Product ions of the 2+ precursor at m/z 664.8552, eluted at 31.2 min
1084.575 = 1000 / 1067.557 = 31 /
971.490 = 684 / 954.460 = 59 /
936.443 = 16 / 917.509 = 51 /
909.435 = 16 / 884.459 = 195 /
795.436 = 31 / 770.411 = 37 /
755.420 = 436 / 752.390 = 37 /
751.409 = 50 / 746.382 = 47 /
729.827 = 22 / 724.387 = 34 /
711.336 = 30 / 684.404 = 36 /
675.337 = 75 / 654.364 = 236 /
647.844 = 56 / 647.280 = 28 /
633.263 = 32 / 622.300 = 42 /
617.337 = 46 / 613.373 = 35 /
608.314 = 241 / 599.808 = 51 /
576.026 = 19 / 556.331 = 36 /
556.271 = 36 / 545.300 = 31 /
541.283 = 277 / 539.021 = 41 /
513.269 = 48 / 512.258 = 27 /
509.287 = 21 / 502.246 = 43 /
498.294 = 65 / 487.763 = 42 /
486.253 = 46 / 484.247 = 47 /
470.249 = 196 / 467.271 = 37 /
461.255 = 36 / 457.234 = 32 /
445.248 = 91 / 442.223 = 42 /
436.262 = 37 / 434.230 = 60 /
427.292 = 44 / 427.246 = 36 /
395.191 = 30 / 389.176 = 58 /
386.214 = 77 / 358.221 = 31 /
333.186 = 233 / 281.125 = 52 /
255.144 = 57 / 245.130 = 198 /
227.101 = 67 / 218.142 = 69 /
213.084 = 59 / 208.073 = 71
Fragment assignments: 333.186 y3 +ASR; 470.249 y4 +H; 541.283 y5 +A; 654.364 y6 +L; 755.420 y7 +T; 884.459 y8 +E; 971.490 y9 +S; 486.253 y9 2+; 1084.575 y10 +L; 608.314 y11 2+ +M; 245.130 b2 +LM; 358.221 b3 +L; 445.248 b4 +S; 675.337 b6 +ET; 1067.557 b10; 954.460 y9-NH3; 599.808 y11-NH3 2+; 556.271 b5-H2O; 770.411 b7-H2O
Interpretation: LMLSETLAHASR (very strong)
Modified residues: none
Calculated monoisotopic mass: 1327.6918 Da
Matched intensity: 69%
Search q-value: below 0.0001
Source protein: MerR-family transcriptional regulator (CCNA_01840, A0A0H3C8X6)
Protein positions: 225-236
Order not fixed by the main ion series: S11-R12

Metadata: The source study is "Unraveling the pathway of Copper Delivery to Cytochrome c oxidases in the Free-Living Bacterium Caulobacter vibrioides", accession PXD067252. Biological source: Caulobacter vibrioides NA1000. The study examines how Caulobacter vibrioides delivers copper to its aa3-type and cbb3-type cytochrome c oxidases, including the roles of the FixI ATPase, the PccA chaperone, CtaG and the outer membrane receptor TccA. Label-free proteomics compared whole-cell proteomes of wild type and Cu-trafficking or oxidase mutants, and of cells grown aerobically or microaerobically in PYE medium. Experimental condition: strain: NA1000; material: whole cells. Proteolytic enzyme: trypsin. Data were collected on timsTOF Pro.